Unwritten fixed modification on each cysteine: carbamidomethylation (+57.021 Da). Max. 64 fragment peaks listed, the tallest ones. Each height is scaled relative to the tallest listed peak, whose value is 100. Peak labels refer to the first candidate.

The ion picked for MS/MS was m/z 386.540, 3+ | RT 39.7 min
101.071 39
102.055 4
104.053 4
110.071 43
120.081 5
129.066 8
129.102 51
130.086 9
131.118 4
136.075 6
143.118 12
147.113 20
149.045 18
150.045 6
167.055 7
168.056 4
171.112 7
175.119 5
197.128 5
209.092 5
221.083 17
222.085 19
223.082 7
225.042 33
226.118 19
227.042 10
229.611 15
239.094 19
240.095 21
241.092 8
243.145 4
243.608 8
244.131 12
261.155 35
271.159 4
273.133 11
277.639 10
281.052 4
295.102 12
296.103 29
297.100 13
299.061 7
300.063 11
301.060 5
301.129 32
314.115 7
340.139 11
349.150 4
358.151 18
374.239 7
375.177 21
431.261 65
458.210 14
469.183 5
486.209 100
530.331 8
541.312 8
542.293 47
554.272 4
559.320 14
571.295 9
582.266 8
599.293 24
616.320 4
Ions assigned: 147.113: y1 +K, 261.155: y2 +N, 374.239: y3 +L, 431.261: y4 +G, 559.320: y5 +Q, 301.129: b2 +HY, 358.151: b3 +G, 486.209: b4 +Q, 243.608: b4^2, 599.293: b5 +L, 129.102: y1-H2O, 130.086: y1-NH3, 243.145: y2-H2O, 244.131: y2-NH3, 542.293: y5-NH3, 340.139: b3-H2O, 469.183: b4-NH3, 582.266: b5-NH3, 273.133: a2, 571.295: a5, 143.118: int. GL-CO, 171.112: int. GL, 349.150: int. YGQ, 101.071: immonium Q, 110.071: immonium H, 136.075: immonium Y
Possible peptides:
  HYGQLQGLNK | very strong, 99%
Modified residues: none
Calculated mass: 1156.5989 Da
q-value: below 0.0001
Observed mass: 1156.598 Da

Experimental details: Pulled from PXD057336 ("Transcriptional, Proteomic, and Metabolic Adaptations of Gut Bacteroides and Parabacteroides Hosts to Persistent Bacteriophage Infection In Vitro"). Protein digestion was performed with trypsin. The measurements used Orbitrap Exploris 480 as the mass spectrometer and HCD for fragmentation.